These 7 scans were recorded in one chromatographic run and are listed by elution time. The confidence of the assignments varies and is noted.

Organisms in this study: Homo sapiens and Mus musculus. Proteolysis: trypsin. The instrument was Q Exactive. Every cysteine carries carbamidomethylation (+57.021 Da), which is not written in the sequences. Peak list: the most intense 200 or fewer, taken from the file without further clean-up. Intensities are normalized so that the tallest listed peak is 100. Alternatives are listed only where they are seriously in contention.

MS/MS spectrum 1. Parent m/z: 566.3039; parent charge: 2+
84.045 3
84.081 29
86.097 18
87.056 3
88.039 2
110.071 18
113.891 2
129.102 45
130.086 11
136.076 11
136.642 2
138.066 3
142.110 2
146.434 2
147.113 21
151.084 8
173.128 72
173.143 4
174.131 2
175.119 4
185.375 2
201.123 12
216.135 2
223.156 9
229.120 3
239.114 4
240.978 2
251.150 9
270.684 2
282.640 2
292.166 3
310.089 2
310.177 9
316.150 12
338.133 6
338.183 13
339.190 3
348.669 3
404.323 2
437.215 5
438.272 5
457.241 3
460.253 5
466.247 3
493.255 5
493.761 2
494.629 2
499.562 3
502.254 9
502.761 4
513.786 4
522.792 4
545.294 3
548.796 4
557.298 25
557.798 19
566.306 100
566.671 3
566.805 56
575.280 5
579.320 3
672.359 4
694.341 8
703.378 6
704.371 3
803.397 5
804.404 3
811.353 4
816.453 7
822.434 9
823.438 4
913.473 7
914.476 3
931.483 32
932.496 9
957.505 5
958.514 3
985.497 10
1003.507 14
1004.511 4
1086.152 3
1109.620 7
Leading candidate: SIDLKDKYK with a sodium ion in place of a proton (+21.982 Da); the site is not settled (high)
Assigned peaks: 566.306 precursor^2, 173.128 a(2), 566.805 precursor^2+i, 129.102 y(1)-H2O, 931.483 y(7), 84.081 imm. K-NH3, 557.298 precursor-H2O^2, 147.113 y(1), 557.798 precursor-H2O^2+i, 86.097 imm. L/I, 316.150 b(3), 201.123 b(2), 130.086 y(1)-NH3, 136.076 imm. Y, 985.497 b(8), 822.434 b(7), 310.177 y(2), 694.341 b(6), 913.473 y(7)-H2O, 816.453 y(6), 703.378 y(5), 957.505 a(8), 493.255 b(8)^2, 575.280 y(4), 438.272 y(3), 823.438 b(7)+i, 522.792 y(8)^2, 513.786 y(8)-H2O^2, 914.476 y(7)-H2O+i, 466.247 y(7)^2, 229.120 internal ID, 457.241 y(7)-H2O^2, 292.166 y(2)-H2O, 958.514 a(8)+i, 88.039 imm. D, 493.761 b(8)^2+i, 174.131 a(2)+i

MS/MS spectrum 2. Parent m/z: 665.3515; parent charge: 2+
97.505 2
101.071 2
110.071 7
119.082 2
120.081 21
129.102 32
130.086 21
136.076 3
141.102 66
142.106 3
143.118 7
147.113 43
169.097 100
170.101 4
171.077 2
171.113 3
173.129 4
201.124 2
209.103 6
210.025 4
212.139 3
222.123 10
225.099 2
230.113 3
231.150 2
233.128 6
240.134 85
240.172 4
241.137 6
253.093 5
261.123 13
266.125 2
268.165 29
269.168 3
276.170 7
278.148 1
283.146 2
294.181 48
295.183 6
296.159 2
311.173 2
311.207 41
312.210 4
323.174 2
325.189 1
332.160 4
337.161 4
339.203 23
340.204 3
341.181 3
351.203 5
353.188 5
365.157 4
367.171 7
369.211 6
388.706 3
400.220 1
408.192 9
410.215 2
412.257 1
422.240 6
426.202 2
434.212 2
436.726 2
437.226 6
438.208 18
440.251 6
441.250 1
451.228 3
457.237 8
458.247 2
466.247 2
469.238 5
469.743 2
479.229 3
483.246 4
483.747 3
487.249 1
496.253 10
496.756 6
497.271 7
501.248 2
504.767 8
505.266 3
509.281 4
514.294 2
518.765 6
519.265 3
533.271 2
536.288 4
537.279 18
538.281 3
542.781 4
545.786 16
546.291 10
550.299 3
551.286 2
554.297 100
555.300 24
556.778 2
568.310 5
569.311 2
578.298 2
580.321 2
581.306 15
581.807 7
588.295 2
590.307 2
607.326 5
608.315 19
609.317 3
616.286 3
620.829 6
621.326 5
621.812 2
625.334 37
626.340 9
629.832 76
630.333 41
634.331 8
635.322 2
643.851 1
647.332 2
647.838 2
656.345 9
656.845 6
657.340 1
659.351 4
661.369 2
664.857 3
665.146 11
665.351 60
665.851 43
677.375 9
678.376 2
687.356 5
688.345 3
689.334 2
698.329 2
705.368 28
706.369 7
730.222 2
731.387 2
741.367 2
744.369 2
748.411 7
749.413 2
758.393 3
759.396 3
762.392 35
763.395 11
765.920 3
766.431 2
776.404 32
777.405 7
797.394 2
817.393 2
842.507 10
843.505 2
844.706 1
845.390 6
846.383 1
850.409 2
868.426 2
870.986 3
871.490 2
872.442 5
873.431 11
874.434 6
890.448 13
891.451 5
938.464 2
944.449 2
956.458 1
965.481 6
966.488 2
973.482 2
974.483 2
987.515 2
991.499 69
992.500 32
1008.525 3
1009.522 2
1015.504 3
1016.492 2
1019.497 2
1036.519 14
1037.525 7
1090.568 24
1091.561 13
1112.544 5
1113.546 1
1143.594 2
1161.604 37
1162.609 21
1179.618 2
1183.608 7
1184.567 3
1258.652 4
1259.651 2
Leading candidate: APAVTQHAPYFK (very high)
Assigned peaks: 554.297 y(4), 169.097 b(2), 240.134 b(3), 629.832 y(11)^2, 991.499 y(8), 141.102 a(2), 665.351 precursor^2, 294.181 y(2), 147.113 y(1), 665.851 precursor^2+i, 311.207 a(4), 630.333 y(11)^2+i, 1161.604 y(10), 625.334 y(5), 762.392 y(6), 776.404 b(8), 992.500 y(8)+i, 129.102 y(1)-H2O, 268.165 internal PAV, 705.368 b(7), 1090.568 y(9), 555.300 y(4)+i, 339.203 b(4), 120.081 imm. F, 130.086 y(1)-NH3, 1162.609 y(10)+i, 438.208 internal TQHA, 545.786 y(9)^2, 581.306 y(10)^2, 1036.519 b(10), 890.448 y(7), 261.123 internal PY, 873.431 y(7)-NH3, 763.395 y(6)+i, 222.123 b(3)-H2O, 496.253 y(8)^2, 546.291 y(9)^2+i, 626.340 y(5)+i, 408.192 internal PYF, 677.375 a(7), 656.345 precursor-H2O^2, 634.331 internal PAVTQH, 581.807 y(10)^2+i, 276.170 y(2)-H2O, 110.071 imm. H, 706.369 b(7)+i, 748.411 a(8), 367.171 internal TQH, 143.118 internal AV-CO, 497.271 internal PAVTQ, 1037.525 b(10)+i, 777.405 b(8)+i, 209.103 internal HA, 369.211 internal PAVT, 233.128 internal PY-CO, 620.829 y(11)-H2O^2, 440.251 b(5), 241.137 b(3)+i, 295.183 y(2)+i, 496.756 y(8)^2+i, 874.434 y(7)-NH3+i, 422.240 b(5)-H2O, 656.845 precursor-H2O^2+i, 518.765 b(10)^2, 568.310 b(6), 353.188 b(7)^2, 891.451 y(7)+i, 621.326 y(11)-H2O^2+i, 687.356 b(7)-H2O, 170.101 b(2)+i, 173.129 internal VT-CO, 536.288 y(4)-H2O, 312.210 a(4)+i, 337.161 internal QHA, 332.160 internal APY, 1258.652 y(11), 519.265 b(10)^2+i, 269.168 internal PAV+i, 758.393 b(8)-H2O, 550.299 b(6)-H2O, 479.229 internal APYF, 212.139 a(3), 171.113 internal AV, 230.113 internal TQ, 388.706 b(8)^2, 142.106 a(2)+i, 688.345 b(7)-NH3, 136.076 imm. Y, 1008.525 a(10), 340.204 b(4)+i, 974.483 y(8)-H2O+i, 973.482 y(8)-H2O, 201.124 internal VT, 1143.594 y(10)-H2O, 101.071 imm. Q, 1259.651 y(11)+i, 1019.497 b(10)-NH3, 749.413 a(8)+i, 266.125 internal QH, 1009.522 a(10)+i, 569.311 b(6)+i, 678.376 a(7)+i, 434.212 internal QHAP, 551.286 b(6)-NH3, 487.249 y(8)-H2O^2, 400.220 internal AVTQ, 441.250 b(5)+i, 412.257 a(5)

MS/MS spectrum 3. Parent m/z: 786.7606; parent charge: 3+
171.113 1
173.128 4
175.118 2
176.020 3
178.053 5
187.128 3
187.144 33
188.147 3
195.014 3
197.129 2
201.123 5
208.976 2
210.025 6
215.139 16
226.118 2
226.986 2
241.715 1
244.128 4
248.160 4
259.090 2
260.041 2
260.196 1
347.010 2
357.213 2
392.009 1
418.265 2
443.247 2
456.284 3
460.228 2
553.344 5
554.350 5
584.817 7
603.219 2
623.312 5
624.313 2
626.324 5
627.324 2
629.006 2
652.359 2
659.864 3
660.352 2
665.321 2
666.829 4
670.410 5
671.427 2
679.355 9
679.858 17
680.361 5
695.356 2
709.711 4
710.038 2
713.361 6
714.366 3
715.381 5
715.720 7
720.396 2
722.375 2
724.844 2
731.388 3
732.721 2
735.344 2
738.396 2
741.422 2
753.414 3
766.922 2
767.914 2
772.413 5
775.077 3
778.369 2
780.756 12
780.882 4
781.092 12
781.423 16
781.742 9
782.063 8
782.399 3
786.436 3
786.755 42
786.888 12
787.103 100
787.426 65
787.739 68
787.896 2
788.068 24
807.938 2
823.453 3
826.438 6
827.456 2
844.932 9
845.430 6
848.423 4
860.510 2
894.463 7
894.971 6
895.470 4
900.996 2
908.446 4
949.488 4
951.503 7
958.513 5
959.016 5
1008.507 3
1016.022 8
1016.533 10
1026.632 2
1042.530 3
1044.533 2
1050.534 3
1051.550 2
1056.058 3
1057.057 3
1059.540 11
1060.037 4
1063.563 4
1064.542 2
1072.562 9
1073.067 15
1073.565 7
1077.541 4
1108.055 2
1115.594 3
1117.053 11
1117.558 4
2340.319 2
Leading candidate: no confident match

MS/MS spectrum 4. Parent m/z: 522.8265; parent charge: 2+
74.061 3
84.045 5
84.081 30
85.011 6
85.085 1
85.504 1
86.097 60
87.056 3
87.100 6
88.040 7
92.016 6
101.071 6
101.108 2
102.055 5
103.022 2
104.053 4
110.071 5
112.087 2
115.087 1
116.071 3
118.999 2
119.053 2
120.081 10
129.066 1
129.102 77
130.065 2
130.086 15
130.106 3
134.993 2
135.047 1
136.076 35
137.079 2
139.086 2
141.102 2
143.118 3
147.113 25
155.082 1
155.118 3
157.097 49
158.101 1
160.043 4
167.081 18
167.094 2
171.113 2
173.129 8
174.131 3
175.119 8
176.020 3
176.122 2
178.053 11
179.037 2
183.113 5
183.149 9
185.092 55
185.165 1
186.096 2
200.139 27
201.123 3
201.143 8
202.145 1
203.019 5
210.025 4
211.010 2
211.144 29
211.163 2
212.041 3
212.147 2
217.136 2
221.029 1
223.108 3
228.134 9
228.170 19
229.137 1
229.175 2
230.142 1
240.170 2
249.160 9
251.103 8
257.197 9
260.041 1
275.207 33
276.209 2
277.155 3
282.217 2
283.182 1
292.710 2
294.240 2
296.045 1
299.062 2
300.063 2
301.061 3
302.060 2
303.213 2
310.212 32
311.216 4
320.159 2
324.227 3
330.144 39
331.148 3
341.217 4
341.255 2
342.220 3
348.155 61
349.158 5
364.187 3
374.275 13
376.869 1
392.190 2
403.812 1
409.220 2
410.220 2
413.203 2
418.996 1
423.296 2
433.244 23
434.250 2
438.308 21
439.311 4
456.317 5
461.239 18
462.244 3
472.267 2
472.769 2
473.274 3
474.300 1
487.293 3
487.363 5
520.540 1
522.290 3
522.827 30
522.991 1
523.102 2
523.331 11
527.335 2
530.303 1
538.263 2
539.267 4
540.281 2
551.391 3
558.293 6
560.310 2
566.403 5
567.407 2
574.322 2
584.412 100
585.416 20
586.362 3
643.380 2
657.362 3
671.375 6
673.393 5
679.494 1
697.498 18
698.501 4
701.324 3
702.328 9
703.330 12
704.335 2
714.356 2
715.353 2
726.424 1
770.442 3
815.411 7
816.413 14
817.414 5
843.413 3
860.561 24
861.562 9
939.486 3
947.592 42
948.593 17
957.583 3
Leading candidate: PSYIPLVKK (very high)
Assigned peaks: 584.412 y(5), 129.102 y(1)-H2O, 348.155 b(3), 86.097 imm. L/I, 185.092 b(2), 157.097 a(2), 947.592 y(8), 330.144 b(3)-H2O, 136.076 imm. Y, 275.207 y(2), 310.212 internal PLV, 522.827 precursor^2, 84.081 imm. K-NH3, 211.144 internal IP, 147.113 y(1), 860.561 y(7), 433.244 a(4), 438.308 internal PLVK, 585.416 y(5)+i, 228.170 internal VK, 461.239 b(4), 697.498 y(6), 167.081 b(2)-H2O, 948.593 y(8)+i, 130.086 y(1)-NH3, 374.275 y(3), 523.331 precursor^2+i, 861.562 y(7)+i, 183.149 internal IP-CO, 249.160 internal YI-CO, 257.197 y(2)-H2O, 251.103 internal SY, 87.100 imm. L/I+i, 558.293 b(5), 671.375 b(6), 349.158 b(3)+i, 487.363 y(4), 698.501 y(6)+i, 311.216 internal PLV+i, 439.311 internal PLVK+i, 462.244 b(4)+i, 770.442 b(7), 130.106 y(1)-H2O+i, 331.148 b(3)-H2O+i, 364.187 internal SYI, 277.155 internal YI, 324.227 internal IPL, 223.108 internal SY-CO, 487.293 internal YIPL, 137.079 imm. Y+i, 434.250 a(4)+i, 540.281 b(5)-H2O, 101.108 imm. K, 186.096 b(2)+i, 229.175 internal VK+i, 276.209 y(2)+i, 423.296 internal IPLV, 320.159 a(3), 212.147 internal IP+i, 341.255 internal LVK, 643.380 a(6), 292.710 y(5)^2, 474.300 y(8)^2, 85.085 imm. K-NH3+i, 158.101 a(2)+i

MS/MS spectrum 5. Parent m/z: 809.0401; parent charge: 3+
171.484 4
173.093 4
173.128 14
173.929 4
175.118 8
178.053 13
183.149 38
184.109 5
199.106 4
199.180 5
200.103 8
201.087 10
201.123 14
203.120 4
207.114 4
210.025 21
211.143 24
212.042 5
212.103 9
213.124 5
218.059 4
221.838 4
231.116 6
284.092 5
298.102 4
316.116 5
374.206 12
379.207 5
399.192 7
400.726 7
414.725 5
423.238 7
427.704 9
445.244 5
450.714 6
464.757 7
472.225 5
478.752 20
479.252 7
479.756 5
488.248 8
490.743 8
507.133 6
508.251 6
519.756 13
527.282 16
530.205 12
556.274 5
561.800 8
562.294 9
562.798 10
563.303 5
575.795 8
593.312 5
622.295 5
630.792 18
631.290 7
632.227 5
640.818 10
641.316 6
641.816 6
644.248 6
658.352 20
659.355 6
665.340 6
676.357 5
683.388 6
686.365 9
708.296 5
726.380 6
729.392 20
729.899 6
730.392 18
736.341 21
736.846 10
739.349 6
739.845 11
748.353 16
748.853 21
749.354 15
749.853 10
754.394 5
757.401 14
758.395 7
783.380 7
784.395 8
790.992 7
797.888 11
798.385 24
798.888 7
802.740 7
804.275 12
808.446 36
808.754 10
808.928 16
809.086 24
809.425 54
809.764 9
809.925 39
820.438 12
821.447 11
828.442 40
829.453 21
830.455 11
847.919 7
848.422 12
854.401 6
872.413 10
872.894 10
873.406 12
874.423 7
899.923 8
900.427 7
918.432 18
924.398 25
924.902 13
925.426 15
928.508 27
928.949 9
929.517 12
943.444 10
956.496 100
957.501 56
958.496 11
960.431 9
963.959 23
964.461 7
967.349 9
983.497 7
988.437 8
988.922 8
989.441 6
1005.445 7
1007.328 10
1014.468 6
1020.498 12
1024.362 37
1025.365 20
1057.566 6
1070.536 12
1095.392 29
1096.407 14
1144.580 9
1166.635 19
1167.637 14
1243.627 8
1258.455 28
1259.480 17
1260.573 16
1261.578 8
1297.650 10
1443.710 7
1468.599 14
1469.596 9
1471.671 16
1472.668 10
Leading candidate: MVERGIAAQPLYAGYCNHENM with an M+1 precursor (very high)
Assigned peaks: 956.496 b(9), 957.501 b(9)+i, 828.442 b(8), 1024.362 y(8), 1095.392 y(9), 1258.455 y(10), 928.508 a(9), 829.453 b(8)+i, 729.392 b(14)^2, 478.752 b(9)^2, 1025.365 y(8)+i, 1166.635 b(11), 527.282 b(10)^2, 757.401 b(7), 1167.637 b(11)+i, 1468.599 y(12), 929.517 a(9)+i, 530.205 y(4), 804.275 y(6), 374.206 internal PLY, 958.496 b(9)+2i, 830.455 b(8)+2i, 1007.328 y(8)-NH3, 967.349 y(7), 1469.596 y(12)+i, 686.365 b(6), 479.252 b(9)^2+i, 644.248 y(5), 729.899 b(14)^2+i, 231.116 b(2), 665.340 b(12)^2, 379.207 b(7)^2, 479.756 b(9)^2+2i, 414.725 b(8)^2, 445.244 internal PLYA, 203.120 a(2)

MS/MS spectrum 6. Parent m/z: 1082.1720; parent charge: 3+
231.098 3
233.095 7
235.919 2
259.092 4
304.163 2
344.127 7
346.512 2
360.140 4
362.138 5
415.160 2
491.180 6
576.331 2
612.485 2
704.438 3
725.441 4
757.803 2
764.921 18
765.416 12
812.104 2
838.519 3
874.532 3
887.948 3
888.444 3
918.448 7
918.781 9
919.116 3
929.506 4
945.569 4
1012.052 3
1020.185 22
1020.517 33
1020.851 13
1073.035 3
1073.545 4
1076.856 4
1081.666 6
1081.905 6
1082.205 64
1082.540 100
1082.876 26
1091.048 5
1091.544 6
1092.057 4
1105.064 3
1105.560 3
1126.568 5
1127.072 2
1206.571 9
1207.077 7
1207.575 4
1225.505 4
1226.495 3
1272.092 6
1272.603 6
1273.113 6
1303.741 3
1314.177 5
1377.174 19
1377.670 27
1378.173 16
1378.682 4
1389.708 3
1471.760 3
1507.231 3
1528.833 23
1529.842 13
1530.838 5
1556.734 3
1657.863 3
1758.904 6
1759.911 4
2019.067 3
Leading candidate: MTEEPLMCAYCVTEPGAGSDVAGIKTKAEK with an M+1 precursor (very high)
Assigned peaks: 1377.670 y(26)^2+i, 1528.833 y(16), 1377.174 y(26)^2, 764.921 y(16)^2, 1378.173 y(26)^2+2i, 1529.842 y(16)+i, 765.416 y(16)^2+i, 1206.571 y(23)^2, 1207.077 y(23)^2+i, 344.127 b(3)-H2O, 233.095 b(2), 1758.904 y(18), 1091.544 y(21)^2+i, 491.180 b(4), 1273.113 y(24)^2+2i, 1272.603 y(24)^2+i, 1272.092 y(24)^2, 1126.568 y(22)^2, 1091.048 y(21)^2, 362.138 b(3), 1530.838 y(16)+2i, 1759.911 y(18)+i, 945.569 y(9), 1378.682 y(26)^2+3i, 360.140 internal TEE, 259.092 internal EE, 929.506 y(19)^2, 1207.575 y(23)^2+2i, 1556.734 y(29)^2, 1303.741 y(13), 231.098 internal TE, 874.532 y(8), 704.438 y(6), 1657.863 y(17), 1127.072 y(22)^2+i, 576.331 y(5)

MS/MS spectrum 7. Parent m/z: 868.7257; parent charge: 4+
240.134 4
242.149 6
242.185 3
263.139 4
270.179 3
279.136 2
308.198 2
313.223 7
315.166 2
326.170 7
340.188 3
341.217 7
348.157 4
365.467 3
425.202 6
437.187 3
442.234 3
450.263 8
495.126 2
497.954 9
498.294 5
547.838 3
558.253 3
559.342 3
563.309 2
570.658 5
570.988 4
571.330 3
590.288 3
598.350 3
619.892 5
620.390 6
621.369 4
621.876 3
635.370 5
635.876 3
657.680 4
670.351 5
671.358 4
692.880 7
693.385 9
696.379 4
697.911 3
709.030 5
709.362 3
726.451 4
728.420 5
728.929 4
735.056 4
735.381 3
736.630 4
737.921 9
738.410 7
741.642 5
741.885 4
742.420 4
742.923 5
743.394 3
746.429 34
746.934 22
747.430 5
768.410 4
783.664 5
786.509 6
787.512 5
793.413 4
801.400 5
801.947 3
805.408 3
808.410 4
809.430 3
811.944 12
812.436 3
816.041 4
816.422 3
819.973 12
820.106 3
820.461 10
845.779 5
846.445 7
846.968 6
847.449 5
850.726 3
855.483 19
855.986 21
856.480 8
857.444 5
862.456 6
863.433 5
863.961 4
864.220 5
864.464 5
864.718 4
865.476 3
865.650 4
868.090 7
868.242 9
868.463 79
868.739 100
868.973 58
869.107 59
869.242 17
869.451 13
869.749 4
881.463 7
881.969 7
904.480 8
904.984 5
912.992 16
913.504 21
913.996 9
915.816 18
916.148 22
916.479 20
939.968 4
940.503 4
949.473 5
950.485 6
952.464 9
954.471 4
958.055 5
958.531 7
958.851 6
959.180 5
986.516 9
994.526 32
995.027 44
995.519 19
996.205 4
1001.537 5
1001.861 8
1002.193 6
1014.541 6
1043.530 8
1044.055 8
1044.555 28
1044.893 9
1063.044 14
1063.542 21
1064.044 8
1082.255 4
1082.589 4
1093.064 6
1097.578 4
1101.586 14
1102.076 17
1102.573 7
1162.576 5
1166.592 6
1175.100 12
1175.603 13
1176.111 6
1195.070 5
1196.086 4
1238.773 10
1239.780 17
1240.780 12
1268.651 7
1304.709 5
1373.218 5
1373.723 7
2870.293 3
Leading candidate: AGVLKEKPLWFDVYDAFPPLREPVFQRPR with an M+1 precursor (very high)
Assigned peaks: 995.027 y(16)^2+i, 746.429 y(12)^2, 994.526 y(16)^2, 1044.555 y(17)^2+i, 746.934 y(12)^2+i, 916.148 y(22)^3+i, 855.986 y(14)^2+i, 916.479 y(22)^3+2i, 855.483 y(14)^2, 915.816 y(22)^3, 912.992 y(15)^2, 1101.586 y(18)^2, 1175.603 y(19)^2+i, 1175.100 y(19)^2, 819.973 y(13)^2, 693.385 b(12)^2+i, 497.954 y(12)^3, 737.921 y(12)-NH3^2, 1044.055 y(17)^2, 856.480 y(14)^2+2i, 450.263 y(7)^2, 904.480 y(15)-NH3^2, 326.170 internal EPV, 692.880 b(12)^2, 341.217 b(4), 1373.723 y(22)^2+i, 881.969 b(15)^2+i, 313.223 a(4), 881.463 b(15)^2, 1093.064 y(18)-NH3^2, 846.968 y(14)-NH3^2, 1166.592 y(19)-NH3^2, 1176.111 y(19)^2+2i, 845.779 y(20)^3, 864.464 precursor-NH3^4+i, 742.923 b(13)^2+i, 635.370 b(11)^2, 1001.537 y(24)^3, 864.220 precursor-NH3^4, 747.430 y(12)^2+2i, 904.984 y(15)-NH3^2+i, 1373.218 y(22)^2, 570.658 y(14)^3, 742.420 b(13)^2, 570.988 y(14)^3+i, 864.718 precursor-NH3^4+2i, 863.961 precursor-H2O^4, 696.379 y(17)^3, 726.451 b(7), 598.350 b(6), 635.876 b(11)^2+i, 697.911 y(11)^2, 270.179 internal GVL, 308.198 internal PPL